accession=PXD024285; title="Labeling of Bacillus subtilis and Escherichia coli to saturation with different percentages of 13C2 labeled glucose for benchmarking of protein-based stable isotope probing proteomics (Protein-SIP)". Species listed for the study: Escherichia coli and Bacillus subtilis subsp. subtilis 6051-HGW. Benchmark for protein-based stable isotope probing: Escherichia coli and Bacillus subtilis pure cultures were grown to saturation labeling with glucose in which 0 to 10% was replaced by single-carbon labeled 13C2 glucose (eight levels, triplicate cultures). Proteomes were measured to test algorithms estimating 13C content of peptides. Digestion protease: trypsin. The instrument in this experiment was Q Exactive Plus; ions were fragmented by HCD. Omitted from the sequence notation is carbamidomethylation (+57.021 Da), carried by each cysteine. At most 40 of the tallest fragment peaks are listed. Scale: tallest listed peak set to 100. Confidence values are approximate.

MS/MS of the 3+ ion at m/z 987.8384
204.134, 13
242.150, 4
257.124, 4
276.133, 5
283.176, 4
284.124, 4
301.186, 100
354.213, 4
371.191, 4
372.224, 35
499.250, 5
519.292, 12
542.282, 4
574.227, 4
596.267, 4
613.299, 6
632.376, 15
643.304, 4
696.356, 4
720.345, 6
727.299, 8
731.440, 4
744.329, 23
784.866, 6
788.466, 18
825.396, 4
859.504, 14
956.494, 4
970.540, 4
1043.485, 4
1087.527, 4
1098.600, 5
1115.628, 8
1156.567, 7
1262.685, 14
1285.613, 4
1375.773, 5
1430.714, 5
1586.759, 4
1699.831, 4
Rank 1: AVAEGANMPTTIEATELFQQAGVLFAPGK
Est. probability: 99%
Modified residues: none
Formula: C132H209N33O42S
Theoretical neutral mass: 2960.4954 Da
Share of listed intensity explained: 86%
Cleavages seen: 19 of 28
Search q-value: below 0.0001
Source protein: NADP-specific glutamate dehydrogenase (gdhA, P00370)
Observed mass: 2960.493 Da
Stretches of unproven order: A1-A3, G5-A6, P9-T11, A14-E16, G28-K29
Ion assignments:
301.186,y3
372.224,y4
744.329,b8
788.466,y8
632.376,y6
859.504,y9
1262.685,y12
204.134,y2
519.292,y5
1115.628,y11
1156.567,b12
613.299,b7
499.250,b6
1375.773,y13
276.133,internal FQ
1098.600,y11-NH3
257.124,internal QQ
1285.613,b13
242.150,b3
596.267,b7-NH3
283.176,y3-H2O
542.282,internal PTTIE
354.213,y4-H2O
970.540,y10-NH3
1043.485,b11
731.440,y7
1699.831,b17
371.191,b4